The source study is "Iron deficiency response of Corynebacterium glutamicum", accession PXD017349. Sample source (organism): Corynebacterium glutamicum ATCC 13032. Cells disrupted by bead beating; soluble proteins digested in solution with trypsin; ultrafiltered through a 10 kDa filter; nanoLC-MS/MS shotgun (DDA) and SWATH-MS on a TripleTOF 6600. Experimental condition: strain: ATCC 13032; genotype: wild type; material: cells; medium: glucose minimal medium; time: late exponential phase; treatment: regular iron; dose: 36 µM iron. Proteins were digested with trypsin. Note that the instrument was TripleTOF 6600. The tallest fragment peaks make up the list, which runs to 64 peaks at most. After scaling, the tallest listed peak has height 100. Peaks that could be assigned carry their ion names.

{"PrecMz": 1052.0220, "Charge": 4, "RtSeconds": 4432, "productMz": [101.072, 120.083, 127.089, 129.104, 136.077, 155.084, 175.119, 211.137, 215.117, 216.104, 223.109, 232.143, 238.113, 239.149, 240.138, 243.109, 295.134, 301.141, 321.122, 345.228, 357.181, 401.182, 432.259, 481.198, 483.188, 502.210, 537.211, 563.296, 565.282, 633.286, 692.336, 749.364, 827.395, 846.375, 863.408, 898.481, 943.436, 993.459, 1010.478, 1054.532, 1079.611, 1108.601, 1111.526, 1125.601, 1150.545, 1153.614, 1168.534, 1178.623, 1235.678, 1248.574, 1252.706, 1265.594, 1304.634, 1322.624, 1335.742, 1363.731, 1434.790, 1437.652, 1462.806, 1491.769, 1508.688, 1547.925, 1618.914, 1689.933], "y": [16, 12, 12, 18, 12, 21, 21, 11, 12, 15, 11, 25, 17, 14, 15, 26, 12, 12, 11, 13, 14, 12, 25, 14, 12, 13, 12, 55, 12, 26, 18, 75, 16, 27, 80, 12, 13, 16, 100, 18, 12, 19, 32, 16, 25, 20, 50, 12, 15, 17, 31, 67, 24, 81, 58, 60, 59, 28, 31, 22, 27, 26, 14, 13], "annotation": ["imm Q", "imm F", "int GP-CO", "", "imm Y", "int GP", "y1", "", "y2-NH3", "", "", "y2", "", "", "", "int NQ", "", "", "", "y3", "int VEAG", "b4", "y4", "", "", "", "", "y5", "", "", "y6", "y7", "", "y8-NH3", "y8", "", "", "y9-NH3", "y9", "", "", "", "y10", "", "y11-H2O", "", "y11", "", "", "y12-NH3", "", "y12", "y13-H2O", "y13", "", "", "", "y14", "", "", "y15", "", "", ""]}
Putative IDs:
1) TNQGTSYNQKPLVNLGERVEAGQVIADGPGTFNGEMSLGR (90%)
Calculated mass: 4204.0607 Da
Precursor error: -0.4 ppm
Intensity explained: 58%
Bond coverage: 16 of 39
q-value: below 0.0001
From protein: DNA-directed RNA polymerase subunit beta (rpoB, Q8NT26)
Residues: 666-705
Stretches of unproven order: T1-G4, T5-I25